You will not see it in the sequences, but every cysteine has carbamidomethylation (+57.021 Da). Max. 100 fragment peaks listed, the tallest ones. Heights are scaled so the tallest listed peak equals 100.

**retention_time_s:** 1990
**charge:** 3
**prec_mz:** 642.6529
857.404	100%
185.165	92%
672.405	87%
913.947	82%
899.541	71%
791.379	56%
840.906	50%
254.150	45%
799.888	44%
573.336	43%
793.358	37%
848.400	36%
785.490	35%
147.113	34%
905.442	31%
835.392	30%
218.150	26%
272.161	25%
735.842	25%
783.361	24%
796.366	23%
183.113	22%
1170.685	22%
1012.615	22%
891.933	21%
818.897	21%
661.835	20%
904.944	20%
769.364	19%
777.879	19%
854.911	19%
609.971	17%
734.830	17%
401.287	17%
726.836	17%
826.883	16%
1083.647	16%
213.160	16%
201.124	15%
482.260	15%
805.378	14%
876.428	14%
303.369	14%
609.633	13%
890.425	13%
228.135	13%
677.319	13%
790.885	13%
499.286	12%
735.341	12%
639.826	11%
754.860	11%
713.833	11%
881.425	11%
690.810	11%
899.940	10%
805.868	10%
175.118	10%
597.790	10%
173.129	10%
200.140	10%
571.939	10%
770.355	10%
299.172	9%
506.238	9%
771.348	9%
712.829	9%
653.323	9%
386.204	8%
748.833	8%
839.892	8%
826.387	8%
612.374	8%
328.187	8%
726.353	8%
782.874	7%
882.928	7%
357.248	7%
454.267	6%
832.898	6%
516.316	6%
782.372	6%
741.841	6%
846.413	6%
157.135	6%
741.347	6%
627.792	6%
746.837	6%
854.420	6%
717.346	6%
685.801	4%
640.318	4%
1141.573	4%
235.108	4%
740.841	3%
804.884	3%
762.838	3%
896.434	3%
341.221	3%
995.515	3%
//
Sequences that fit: unassigned

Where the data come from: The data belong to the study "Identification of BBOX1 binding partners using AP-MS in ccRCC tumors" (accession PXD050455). Sample source (organism): Homo sapiens. Digestion was done with trypsin. Acquisition details: instrument Q Exactive HF, fragmentation HCD.